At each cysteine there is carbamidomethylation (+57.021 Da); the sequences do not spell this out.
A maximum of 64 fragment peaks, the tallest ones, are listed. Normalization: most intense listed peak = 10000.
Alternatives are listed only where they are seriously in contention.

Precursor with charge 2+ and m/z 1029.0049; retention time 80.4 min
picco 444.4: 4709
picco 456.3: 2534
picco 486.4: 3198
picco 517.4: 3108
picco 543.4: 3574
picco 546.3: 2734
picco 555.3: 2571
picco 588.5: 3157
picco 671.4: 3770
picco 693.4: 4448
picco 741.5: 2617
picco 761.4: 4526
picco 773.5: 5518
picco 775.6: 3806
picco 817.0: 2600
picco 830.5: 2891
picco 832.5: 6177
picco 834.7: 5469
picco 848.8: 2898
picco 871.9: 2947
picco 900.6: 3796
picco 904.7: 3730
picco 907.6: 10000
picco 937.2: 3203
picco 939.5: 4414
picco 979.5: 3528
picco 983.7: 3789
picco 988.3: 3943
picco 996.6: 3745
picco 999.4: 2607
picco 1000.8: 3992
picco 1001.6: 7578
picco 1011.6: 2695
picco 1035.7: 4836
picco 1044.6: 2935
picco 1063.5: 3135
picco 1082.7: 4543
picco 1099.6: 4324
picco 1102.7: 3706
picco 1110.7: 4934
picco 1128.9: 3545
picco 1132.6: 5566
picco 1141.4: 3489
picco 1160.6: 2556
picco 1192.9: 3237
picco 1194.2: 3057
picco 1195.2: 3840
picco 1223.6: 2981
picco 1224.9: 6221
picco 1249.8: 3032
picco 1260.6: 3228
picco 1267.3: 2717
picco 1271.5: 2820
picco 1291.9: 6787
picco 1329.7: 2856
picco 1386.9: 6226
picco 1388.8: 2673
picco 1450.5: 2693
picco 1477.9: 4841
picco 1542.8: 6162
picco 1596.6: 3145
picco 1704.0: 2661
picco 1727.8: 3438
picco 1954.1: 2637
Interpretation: DEIQNAYLDYAMSVIVGR (0.90)
Theoretical neutral mass: 2055.9935 Da; Mass error: +0.8 ppm; Share of listed intensity explained: 19%; Cleavages seen: 8 of 17; Neutral mass: 2055.995 Da
Fragment assignments: 444.4 = y4, 486.4 = b4, 543.4 = y5, 671.4 = b6, 761.4 = y7, 832.5 = y8, 834.7 = b7, 1044.6 = b9-H2O, 1110.7 = y10, 1223.6 = y11, 1386.9 = y12

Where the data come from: Sample source (organism): Cutibacterium granulosum DSM 20700. Protein digestion was performed with trypsin. Fragmentation was carried out by CID, with Orbitrap Fusion Lumos as the instrument. Fragments were measured at unit resolution, so match them within 0.5 m/z.